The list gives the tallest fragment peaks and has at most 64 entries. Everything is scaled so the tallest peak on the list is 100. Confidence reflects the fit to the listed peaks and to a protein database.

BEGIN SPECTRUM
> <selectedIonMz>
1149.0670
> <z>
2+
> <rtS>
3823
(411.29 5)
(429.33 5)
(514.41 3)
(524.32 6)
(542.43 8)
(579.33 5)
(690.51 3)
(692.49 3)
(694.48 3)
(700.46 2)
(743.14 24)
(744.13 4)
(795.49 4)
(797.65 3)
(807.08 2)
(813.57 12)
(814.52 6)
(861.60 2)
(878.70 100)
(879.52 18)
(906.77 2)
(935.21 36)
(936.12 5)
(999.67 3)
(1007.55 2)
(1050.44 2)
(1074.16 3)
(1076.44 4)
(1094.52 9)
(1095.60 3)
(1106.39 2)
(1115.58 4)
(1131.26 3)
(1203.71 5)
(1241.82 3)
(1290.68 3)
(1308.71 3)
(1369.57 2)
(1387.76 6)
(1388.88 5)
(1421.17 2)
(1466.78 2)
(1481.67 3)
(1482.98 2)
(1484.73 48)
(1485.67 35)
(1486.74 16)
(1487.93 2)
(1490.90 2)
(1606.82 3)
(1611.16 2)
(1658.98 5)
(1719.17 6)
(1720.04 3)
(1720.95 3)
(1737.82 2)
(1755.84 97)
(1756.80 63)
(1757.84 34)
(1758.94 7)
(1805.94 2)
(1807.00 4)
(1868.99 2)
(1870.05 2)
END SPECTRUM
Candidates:
  LSVEIPC[Propionamide]PPPVSEADLSTDEK (90%)
Mods: propionamide on C7; Monoisotopic mass: 2296.1144 Da; Matched intensity: 76%; Backbone bonds with an ion: 11 of 20; Organism: Mus musculus; Measured neutral mass: 2296.119 Da
Labelled peaks: 878.70 [y8+ or y16++]; 1755.84 [y16+]; 1756.80 [y16+ isotope]; 1484.73 [y14+]; 935.21 [y17++]; 1485.67 [y14+ isotope]; 743.14 [y14++]; 813.57 [b7+]; 1094.52 [y10+]; 542.43 [b5+]; 1387.76 [y13+]; 814.52 [b7+ isotope]; 524.32 [b5-H2O+]; 411.29 [b4-H2O+]; 1388.88 [y13+ isotope]; 1658.98 [y15+]; 1203.71 [b11+]; 579.33 [y5+]; 429.33 [b4+]; 795.49 [b7-H2O+]; 694.48 [y13++]; 1095.60 [y10+ isotope]; 692.49 [y6+]; 514.41 [a5+]; 999.67 [y18++]; 1805.94 [b17+]; 1490.90 [b14+]; 1737.82 [y16-H2O+]; 1870.05 [y17+ isotope]; 861.60 [y8-NH3+]; 1466.78 [y14-H2O+]; 1868.99 [y17+]

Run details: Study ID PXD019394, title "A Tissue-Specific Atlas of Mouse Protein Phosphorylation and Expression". The sample derives from Mus musculus. Conditions of this sample: run type: fraction series; material: brain; extract: whole proteome, in-gel tryptic digest; fraction: 2. The proteins were cleaved with trypsin. Instrument: LTQ Orbitrap; fragmentation: CID. Low-resolution MS/MS; allow 0.5 m/z on fragment masses.